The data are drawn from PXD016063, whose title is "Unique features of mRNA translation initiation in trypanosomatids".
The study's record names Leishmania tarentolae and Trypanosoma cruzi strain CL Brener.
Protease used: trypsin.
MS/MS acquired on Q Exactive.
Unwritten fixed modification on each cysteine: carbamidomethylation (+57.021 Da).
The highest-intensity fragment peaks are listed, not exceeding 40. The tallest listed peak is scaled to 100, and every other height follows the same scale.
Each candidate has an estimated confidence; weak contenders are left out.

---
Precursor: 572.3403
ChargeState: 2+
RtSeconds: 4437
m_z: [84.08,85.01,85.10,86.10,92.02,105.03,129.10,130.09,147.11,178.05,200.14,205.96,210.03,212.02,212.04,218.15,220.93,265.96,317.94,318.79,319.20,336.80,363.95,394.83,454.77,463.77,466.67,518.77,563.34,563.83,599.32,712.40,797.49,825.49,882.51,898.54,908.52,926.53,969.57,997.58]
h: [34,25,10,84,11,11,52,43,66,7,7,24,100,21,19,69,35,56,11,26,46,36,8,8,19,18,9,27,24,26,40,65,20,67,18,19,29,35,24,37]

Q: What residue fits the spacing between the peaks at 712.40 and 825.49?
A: The spacing comes out at 113.09. That corresponds to leucine or isoleucine (L/I), residue mass 113.08.

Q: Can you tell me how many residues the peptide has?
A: Number of residues: 10.

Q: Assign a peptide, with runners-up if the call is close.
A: RLAEELLTAK
Confidence: confident, 98%

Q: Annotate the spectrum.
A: 84.08 (Imm-K-NH3), 86.10 (Imm-L/I), 129.10 (y1-H2O), 130.09 (y1-NH3), 147.11 (y1), 200.14 (y2-H2O), 218.15 (y2), 319.20 (y3), 454.77 (b8-H2O++), 463.77 (b8++), 563.34 (precursor-H2O++), 563.83 (precursor-NH3++), 599.32 (b5), 712.40 (b6), 797.49 (a7), 825.49 (b7), 898.54 (a8), 908.52 (b8-H2O), 926.53 (b8), 969.57 (y9-H2O), 997.58 (b9)

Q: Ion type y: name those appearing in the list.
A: y1, y2 and y3.